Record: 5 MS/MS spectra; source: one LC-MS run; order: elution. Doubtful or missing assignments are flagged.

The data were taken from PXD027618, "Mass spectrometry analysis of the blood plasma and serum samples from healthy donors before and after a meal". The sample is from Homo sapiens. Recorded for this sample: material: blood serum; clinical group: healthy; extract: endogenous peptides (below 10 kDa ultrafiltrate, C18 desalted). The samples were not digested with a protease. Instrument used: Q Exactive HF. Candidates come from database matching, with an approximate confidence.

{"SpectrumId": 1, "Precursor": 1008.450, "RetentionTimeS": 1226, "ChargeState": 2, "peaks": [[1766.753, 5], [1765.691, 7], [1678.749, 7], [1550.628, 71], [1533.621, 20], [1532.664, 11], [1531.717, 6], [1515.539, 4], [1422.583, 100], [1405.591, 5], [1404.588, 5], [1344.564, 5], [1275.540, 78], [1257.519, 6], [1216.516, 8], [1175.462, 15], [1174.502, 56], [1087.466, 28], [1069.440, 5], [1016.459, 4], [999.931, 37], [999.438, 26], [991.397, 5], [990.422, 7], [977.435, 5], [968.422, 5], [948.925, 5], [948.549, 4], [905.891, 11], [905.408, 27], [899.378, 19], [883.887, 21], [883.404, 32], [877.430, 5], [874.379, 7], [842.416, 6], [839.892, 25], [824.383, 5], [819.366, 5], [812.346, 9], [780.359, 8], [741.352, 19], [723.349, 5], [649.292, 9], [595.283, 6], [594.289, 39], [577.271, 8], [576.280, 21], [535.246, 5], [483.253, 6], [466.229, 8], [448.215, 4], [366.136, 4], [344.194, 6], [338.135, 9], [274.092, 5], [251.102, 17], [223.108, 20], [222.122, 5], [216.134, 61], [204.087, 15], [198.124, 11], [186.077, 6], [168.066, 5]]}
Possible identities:
1. SYSKQFTSSTSYNRGDST, 99%
Elemental formula: C84H126N24O34
Fragment annotation: {"y13": 1422.583, "y12": 1275.540, "y14": 1550.628, "internal SK": 216.134, "y11": 1174.502, "b5": 594.289, "parent-NH3(2+)": 999.931, "y16(2+)": 883.404, "y10": 1087.466, "b16(2+)": 905.408, "parent-H2O(2+)": 999.438, "y15(2+)": 839.892, "b5-H2O": 576.280, "a2": 223.108, "y14-NH3": 1533.621, "y8": 899.378, "b6": 741.352, "b2": 251.102, "internal SK-H2O": 198.124, "y14-H2O": 1532.664, "y7": 812.346, "y6": 649.292, "b3": 338.135, "b4": 466.229, "b5-NH3": 577.271, "y15": 1678.749, "y16-H2O(2+)": 874.379, "b7": 842.416, "internal SKQ": 344.194, "y12-H2O": 1257.519, "b5 isotope": 595.283, "b14(2+)": 819.366, "y13-NH3": 1405.591, "y10-H2O": 1069.440, "b7-H2O": 824.383, "b17(2+)": 948.925, "b6-H2O": 723.349, "y5": 535.246, "y13-H2O": 1404.588, "b4-H2O": 448.215, "b9": 1016.459}

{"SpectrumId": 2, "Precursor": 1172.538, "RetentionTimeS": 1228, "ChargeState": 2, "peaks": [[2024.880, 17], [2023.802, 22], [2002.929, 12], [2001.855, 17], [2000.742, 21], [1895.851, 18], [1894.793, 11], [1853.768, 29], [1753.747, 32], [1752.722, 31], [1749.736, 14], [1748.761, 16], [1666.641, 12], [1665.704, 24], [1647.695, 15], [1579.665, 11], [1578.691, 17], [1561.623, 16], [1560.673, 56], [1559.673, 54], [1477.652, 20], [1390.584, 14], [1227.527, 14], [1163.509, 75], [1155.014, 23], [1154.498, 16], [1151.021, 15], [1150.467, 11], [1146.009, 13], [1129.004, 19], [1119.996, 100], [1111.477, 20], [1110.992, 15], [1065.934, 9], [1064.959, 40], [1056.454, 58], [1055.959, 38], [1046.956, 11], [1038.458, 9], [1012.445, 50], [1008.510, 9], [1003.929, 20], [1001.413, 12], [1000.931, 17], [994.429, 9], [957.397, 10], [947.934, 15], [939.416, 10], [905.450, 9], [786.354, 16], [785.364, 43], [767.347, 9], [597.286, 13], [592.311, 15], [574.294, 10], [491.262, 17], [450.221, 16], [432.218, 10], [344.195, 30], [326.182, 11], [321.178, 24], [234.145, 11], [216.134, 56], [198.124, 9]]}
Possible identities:
1. SKQFTSSTSYNRGDSTFESKS, 99%
Elemental formula: C98H150N28O39
Fragment annotation: {"b20(2+)": 1119.996, "parent-H2O(2+)": 1163.509, "y19-NH3(2+)": 1056.454, "y14-H2O": 1560.673, "b2": 216.134, "b14": 1559.673, "b18(2+)": 1012.445, "y7": 785.364, "y19(2+)": 1064.959, "b19(2+)": 1055.959, "y16 isotope": 1753.747, "y16": 1752.722, "b3": 344.195, "y17": 1853.768, "y15": 1665.704, "y3": 321.178, "b18": 2023.802, "b18-NH3(2+)": 1003.929, "y13": 1477.652, "b20-NH3(2+)": 1111.477, "y20(2+)": 1129.004, "b4": 491.262, "y14": 1578.691, "y18(2+)": 1000.931, "y4": 450.221, "y14-NH3": 1561.623, "y7 isotope": 786.354, "b20-H2O(2+)": 1110.992, "b5": 592.311, "y15-H2O": 1647.695, "b17(2+)": 947.934, "y12": 1390.584, "y11": 1227.527, "y5": 597.286, "b3-H2O": 326.182, "y2": 234.145, "b17": 1894.793, "b19-H2O(2+)": 1046.956, "y9-H2O": 939.416, "y4-H2O": 432.218, "b5-H2O": 574.294, "y9": 957.397, "y7-H2O": 767.347, "b2-H2O": 198.124}

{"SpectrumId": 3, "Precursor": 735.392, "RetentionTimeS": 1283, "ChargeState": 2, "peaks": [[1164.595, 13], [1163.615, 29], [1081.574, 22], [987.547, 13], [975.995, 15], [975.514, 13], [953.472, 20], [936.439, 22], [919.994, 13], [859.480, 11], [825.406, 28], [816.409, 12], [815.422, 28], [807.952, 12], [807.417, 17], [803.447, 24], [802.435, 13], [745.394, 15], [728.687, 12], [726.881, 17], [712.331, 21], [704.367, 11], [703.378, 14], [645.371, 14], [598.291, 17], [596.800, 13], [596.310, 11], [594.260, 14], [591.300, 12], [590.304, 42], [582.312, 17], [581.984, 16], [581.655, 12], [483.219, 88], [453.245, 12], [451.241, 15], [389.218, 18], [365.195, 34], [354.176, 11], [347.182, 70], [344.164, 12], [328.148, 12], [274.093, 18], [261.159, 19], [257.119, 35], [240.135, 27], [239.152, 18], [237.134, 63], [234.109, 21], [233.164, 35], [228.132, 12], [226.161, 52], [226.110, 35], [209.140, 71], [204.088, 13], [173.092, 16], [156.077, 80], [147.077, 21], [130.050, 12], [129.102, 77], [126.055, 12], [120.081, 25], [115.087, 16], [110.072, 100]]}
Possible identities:
1. FLQKQLTQPETH, 99%
Elemental formula: C66H104N18O20
Fragment annotation: {"imm(H)": 110.072, "y4": 483.219, "y1": 156.077, "y2": 257.119, "a2": 233.164, "y7": 825.406, "imm(F)": 120.081, "y9": 1081.574, "y8-NH3": 936.439, "y6": 712.331, "y8": 953.472, "b2": 261.159, "b3": 389.218, "parent-NH3(2+)": 726.881, "y7-H2O": 807.417, "b5": 645.371, "y5-NH3": 594.260, "y10-NH3(2+)": 596.800, "b8": 987.547, "internal PET": 328.148, "y10-H2O(2+)": 596.310, "b7": 859.480}

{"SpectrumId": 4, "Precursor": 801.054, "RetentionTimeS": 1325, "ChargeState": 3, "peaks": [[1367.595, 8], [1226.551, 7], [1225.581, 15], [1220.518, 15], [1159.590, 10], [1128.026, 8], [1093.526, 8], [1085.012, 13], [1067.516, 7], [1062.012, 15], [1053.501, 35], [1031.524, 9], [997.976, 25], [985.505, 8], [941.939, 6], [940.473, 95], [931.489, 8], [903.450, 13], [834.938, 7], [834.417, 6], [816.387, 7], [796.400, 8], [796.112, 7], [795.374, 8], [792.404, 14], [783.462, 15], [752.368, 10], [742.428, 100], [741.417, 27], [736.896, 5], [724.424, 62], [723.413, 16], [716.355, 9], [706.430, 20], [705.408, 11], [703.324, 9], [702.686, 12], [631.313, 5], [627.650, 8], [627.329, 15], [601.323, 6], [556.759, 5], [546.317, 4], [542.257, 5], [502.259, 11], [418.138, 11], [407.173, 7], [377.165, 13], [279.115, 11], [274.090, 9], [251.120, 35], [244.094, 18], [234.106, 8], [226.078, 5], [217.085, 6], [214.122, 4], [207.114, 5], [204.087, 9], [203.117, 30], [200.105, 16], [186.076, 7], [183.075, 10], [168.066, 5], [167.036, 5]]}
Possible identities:
1. FMQDPDEEHLKKSSQVPRTE, 90%
Elemental formula: C102H161N29O36S
Fragment annotation: {"y16(2+)": 940.473, "a2": 251.120, "y18-NH3(2+)": 1053.501, "y17(2+)": 997.976, "y18(2+)": 1062.012, "y8": 903.450, "b2": 279.115, "y12(2+)": 705.408, "y4": 502.259, "y9": 1031.524, "parent-NH3(3+)": 795.374, "y16-H2O(2+)": 931.489, "b3": 407.173, "y14(2+)": 834.417, "y5": 601.323, "b16-NH3(2+)": 941.939}

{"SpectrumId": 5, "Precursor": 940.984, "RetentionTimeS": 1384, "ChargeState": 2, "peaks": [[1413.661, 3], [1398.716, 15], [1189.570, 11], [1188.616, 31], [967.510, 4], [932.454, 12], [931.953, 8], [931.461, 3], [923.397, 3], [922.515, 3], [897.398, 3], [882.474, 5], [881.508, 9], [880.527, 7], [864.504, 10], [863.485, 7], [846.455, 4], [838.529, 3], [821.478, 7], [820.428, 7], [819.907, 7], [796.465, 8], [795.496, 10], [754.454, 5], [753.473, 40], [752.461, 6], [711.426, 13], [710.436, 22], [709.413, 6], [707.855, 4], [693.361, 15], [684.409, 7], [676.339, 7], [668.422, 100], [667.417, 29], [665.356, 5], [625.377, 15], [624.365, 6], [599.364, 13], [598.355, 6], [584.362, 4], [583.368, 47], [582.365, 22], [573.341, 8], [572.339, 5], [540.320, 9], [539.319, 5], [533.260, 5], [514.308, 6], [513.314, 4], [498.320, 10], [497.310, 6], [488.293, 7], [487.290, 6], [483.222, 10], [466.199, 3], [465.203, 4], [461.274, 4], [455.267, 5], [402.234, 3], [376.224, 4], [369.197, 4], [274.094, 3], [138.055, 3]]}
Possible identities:
1. [Gln->pyro-Glu]-QEKNPLPSKETIEQEK, 60%
Fragment annotation: {"y10": 1188.616, "b6": 693.361, "b4": 483.222, "b6-NH3": 676.339, "a6": 665.356, "y4": 533.260, "b4-NH3": 466.199}